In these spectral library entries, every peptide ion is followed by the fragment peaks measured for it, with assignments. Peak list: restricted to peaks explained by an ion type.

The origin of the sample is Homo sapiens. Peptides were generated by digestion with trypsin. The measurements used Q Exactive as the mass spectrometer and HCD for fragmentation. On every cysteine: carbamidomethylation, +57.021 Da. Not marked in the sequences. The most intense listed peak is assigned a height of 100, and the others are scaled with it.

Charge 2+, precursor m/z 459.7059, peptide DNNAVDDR
pk 72.082 21 "V immonium"
pk 87.056 14 "N immonium"
pk 88.041 44 "a1"
pk 112.088 16 "R-17 immonium"
pk 158.094 19 "y1-17"
pk 175.121 100 "y1"
pk 230.081 29 "b2"
pk 290.150 39 "y2"
pk 327.095 13 "b3-17"
pk 387.172 8 "y3-18"
pk 405.181 45 "y3"
pk 504.244 20 "y4"
pk 575.288 21 "y5"
pk 689.332 14 "y6"
Match probability: 0.99

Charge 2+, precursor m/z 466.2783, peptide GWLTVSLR
pk 72.082 28 "V immonium"
pk 74.060 3 "T immonium"
pk 86.097 100 "L/I immonium"
pk 159.093 4 "W immonium"
pk 173.131 4 "internal TV-28"
pk 175.122 12 "y1"
pk 187.146 4 "internal LT-28"
pk 197.132 4 "internal LT-18"
pk 201.125 9 "internal TV"
pk 215.142 4 "internal LT"
pk 216.115 45 "a2"
pk 217.121 3 "a2 13C"
pk 244.111 69 "b2"
pk 271.182 3 "y2-17"
pk 288.207 4 "y2"
pk 335.719 3 "y6-18^2+"
pk 358.210 4 "y3-17"
pk 375.235 11 "y3"
pk 457.280 3 "y4-17"
pk 458.239 3 "b4"
pk 474.309 19 "y4"
pk 557.340 3 "y5-18"
pk 575.357 56 "y5"
pk 670.430 9 "y6-18"
pk 671.417 3 "y6-17"
pk 688.443 55 "y6"
Match probability: 0.99

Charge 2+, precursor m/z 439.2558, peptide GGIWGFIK
pk 84.082 4 "K-17 immonium"
pk 86.097 100 "L/I immonium"
pk 87.056 3 "a2"
pk 115.052 3 "b2"
pk 120.081 9 "F immonium"
pk 129.103 7 "y1-18"
pk 130.087 6 "y1-17"
pk 147.115 11 "y1"
pk 159.094 18 "W immonium"
pk 228.135 4 "b3"
pk 244.109 5 "internal WG"
pk 260.198 9 "y2"
pk 261.161 3 "internal FI"
pk 317.177 4 "y5-17^2+"
pk 391.179 11 "internal WGF"
pk 407.271 2 "y3"
pk 464.288 16 "y4"
pk 650.374 29 "y5"
Match probability: 0.99

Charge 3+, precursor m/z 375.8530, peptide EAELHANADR
pk 84.045 68 "E-18 immonium"
pk 86.097 80 "L/I immonium"
pk 88.040 18 "D immonium"
pk 102.056 71 "a1"
pk 110.073 69 "H immonium"
pk 158.094 10 "y1-17"
pk 173.095 16 "a2"
pk 175.121 71 "y1"
pk 183.081 36 "b2-18"
pk 201.089 13 "b2"
pk 290.152 10 "y2"
pk 342.168 100 "y6^2+"
pk 361.189 21 "y3"
pk 362.187 20 "internal ELH-18"
pk 380.199 12 "internal ELH"
pk 398.706 29 "y7^2+"
pk 454.230 46 "y8-18^2+"
pk 454.724 28 "y8-17^2+"
pk 463.231 14 "y8^2+"
pk 475.237 28 "y4"
pk 546.269 83 "y5"
pk 683.330 16 "y6"
Match probability: 0.99